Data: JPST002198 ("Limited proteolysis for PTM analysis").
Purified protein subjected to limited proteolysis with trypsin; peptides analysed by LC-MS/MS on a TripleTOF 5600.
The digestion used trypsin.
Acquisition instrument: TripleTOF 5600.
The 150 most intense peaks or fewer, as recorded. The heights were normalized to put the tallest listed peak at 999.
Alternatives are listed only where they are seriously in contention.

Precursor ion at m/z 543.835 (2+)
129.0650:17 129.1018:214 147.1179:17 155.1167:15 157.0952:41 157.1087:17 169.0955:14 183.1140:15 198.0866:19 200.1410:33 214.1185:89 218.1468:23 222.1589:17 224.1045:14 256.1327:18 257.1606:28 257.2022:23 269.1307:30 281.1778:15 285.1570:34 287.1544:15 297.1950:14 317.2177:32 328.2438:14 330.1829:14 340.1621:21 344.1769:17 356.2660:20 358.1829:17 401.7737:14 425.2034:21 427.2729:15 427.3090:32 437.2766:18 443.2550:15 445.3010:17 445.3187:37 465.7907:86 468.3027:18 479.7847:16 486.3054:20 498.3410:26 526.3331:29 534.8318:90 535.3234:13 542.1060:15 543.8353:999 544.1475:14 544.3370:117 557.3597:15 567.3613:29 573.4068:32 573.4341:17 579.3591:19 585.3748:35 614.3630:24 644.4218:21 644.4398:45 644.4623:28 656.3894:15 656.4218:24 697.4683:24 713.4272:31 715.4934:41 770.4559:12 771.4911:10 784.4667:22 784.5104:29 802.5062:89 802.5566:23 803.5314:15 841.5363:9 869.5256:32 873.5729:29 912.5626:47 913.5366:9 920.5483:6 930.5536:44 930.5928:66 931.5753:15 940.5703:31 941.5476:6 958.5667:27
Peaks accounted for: 218.15 -> y2 +AK, 317.22 -> y3 +V, 445.32 -> y4 +K, 573.41 -> y5 +K, 644.44 -> y6 +A, 715.49 -> y7 +A, 802.51 -> y8 +S, 437.28 -> y9²⁺ +A, 465.79 -> y10²⁺ +G, 157.10 -> b2 +GV, 214.12 -> b3 +G, 285.16 -> b4 +A, 770.46 -> b9, 869.53 -> b10 +V, 940.57 -> b11 +A, 200.14 -> y2-H2O, 784.51 -> y8-H2O, 912.56 -> y10-H2O, 913.54 -> y10-NH3, 129.10 -> a2, 257.16 -> a4, 534.83 -> precursor-H2O²⁺, 535.32 -> precursor-NH3²⁺, 543.84 -> precursor²⁺, 129.07 -> internal GA, 356.27 -> internal KKV, 544.34 -> precursor²⁺ 13C
Proposed peptides: {"GVGASAAKKVAK": "confident"}
Formula: C47H87N15O14; Monoisotopic mass: 1085.6557 Da; Intensity explained: 67%; Backbone bonds with an ion: 10 of 11; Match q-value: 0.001; Protein match: DNA-binding protein HupB (hupB, P9WMK7); Precursor neutral mass: 1085.655 Da